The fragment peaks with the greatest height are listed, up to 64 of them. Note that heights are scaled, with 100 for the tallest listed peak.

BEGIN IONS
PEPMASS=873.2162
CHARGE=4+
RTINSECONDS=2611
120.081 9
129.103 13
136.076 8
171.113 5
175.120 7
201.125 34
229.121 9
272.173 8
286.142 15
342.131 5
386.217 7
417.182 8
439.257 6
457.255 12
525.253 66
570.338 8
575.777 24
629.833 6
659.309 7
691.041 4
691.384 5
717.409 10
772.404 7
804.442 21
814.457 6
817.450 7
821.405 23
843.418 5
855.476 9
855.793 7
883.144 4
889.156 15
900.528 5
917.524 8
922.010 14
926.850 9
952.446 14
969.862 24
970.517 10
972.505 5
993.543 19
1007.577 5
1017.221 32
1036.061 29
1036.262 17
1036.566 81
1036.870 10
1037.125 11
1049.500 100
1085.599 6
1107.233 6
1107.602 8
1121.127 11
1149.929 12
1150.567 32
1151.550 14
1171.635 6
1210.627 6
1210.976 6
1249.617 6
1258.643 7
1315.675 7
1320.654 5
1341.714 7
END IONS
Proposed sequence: DIGMLELAEKAGIKYPLIDVAVTPMGN[-17.0265]GAGHAVR (prob. 0.35); or another sequence or form (prob. 0.65)
Fragment ions: 136.08 (imm Y); 171.11 (IG internal); 175.12 (y1); 201.13 (a2); 229.12 (b2); 286.14 (b3); 417.18 (b4); 439.26 (PLID internal); 525.25 (y11²⁺); 575.78 (y12²⁺); 659.31 (b6); 691.04 (b19³⁺); 814.46 (b23³⁺); 821.41 (y9); 883.14 (y26³⁺); 922.01 (b17²⁺); 952.45 (y10); 1036.06 (b19²⁺); 1049.50 (y11); 1085.60 (b20²⁺); 1121.13 (b21²⁺); 1210.63 (b12-H2O); 1249.62 (y13); 1320.65 (y14); 1341.71 (b13)

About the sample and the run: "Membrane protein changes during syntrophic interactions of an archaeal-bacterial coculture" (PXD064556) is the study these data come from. Species in the dataset: Nitratidesulfovibrio vulgaris str. Hildenborough and Methanococcus maripaludis S2. Experimental condition: material: whole cells; medium: CCMA medium, anaerobic, 37 °C; time: stationary phase. The sample was digested using trypsin. For these measurements the instrument was Orbitrap Exploris 480 and fragmentation was done by HCD.